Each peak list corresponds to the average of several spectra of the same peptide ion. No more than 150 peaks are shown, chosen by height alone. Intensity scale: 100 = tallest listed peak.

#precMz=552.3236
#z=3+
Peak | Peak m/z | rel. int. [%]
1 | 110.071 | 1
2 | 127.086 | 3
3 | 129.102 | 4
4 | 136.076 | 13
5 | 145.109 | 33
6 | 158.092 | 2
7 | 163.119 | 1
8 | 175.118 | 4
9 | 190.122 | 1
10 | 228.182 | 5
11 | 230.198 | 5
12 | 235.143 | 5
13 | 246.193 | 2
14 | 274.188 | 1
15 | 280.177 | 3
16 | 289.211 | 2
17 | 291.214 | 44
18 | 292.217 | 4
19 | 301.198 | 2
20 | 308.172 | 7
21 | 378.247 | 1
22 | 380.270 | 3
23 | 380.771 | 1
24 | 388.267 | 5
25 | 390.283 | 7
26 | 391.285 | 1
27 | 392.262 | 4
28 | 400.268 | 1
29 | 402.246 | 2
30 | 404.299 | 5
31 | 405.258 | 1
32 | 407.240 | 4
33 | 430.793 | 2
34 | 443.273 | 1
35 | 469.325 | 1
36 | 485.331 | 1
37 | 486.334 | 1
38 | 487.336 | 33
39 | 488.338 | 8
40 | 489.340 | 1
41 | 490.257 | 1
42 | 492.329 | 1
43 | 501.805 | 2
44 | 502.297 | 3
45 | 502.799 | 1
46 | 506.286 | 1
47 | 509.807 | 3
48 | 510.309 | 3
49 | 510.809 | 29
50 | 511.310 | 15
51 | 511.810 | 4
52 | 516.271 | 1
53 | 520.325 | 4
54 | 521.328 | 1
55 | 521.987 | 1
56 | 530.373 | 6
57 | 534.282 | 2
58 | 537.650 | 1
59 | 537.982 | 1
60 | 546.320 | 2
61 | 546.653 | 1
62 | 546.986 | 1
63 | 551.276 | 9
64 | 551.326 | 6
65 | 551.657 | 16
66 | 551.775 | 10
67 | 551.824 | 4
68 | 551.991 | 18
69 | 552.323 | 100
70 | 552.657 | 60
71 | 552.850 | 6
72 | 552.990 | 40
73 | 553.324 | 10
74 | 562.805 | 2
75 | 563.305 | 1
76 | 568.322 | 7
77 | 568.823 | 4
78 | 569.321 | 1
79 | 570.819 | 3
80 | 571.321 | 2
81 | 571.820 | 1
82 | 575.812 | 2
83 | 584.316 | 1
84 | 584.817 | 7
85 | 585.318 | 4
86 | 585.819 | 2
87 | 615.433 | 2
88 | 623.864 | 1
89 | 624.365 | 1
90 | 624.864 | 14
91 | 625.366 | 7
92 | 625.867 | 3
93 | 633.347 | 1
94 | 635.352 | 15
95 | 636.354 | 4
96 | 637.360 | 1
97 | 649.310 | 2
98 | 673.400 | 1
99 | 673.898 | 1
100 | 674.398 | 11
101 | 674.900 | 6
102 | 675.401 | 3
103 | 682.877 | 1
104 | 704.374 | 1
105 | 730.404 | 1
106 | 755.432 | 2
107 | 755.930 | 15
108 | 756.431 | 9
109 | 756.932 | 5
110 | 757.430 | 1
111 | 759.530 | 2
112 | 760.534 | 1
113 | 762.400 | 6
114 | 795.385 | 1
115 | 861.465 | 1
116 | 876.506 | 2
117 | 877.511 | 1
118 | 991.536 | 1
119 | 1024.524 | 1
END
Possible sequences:
- (+144.10)-YVLDC(+57.02)TK(+144.10)PVK(+144.10)	99%
Calculated monoisotopic mass: 1653.9489 Da
Intensity explained: 72%
Assignments:
mz,ion
552.323,precursor³⁺
552.657,precursor³⁺ isotope
291.214,y1
552.990,precursor³⁺ 2nd isotope
487.336,y3
145.109,whole tag
510.809,y6²⁺
635.352,b4
511.310,y6²⁺ isotope
624.864,y8²⁺
136.076,imm Y
674.398,y9²⁺
553.324,precursor³⁺ 3rd isotope
488.338,y3 isotope
308.172,b1
390.283,y2
625.366,y8²⁺ isotope
568.322,y7²⁺
584.817,b7²⁺
674.900,y9²⁺ isotope
585.318,b7²⁺ isotope
636.354,b4 isotope
511.810,y6²⁺ 2nd isotope
292.217,y1 isotope
407.240,b2
568.823,y7²⁺ isotope
520.325,b3
625.867,y8²⁺ 2nd isotope
380.270,y4²⁺
280.177,a1
675.401,y9²⁺ 2nd isotope
759.530,y4
430.793,y5²⁺
546.320,precursor-H2O³⁺
575.812,b7-H2O²⁺
649.310,int. DC(+57.02)TK(+144.10)
585.819,b7²⁺ 2nd isotope
534.282,int. C(+57.02)TK(+144.10)
501.805,y6-H2O²⁺
569.321,y7²⁺ 2nd isotope
469.325,y3-H2O
380.771,y4²⁺ isotope
489.340,y3 2nd isotope
546.653,precursor-H2O³⁺ isotope
391.285,y2 isotope
521.328,b3 isotope
492.329,a3
274.188,y1-NH3
760.534,y4 isotope
633.347,b8²⁺
637.360,b4 2nd isotope
546.986,precursor-H2O³⁺ 2nd isotope
682.877,b9²⁺
516.271,int. C(+57.02)TK(+144.10)-H2O
795.385,b5

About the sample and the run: The sample was obtained from Plasmodium falciparum. Frag. method: HCD.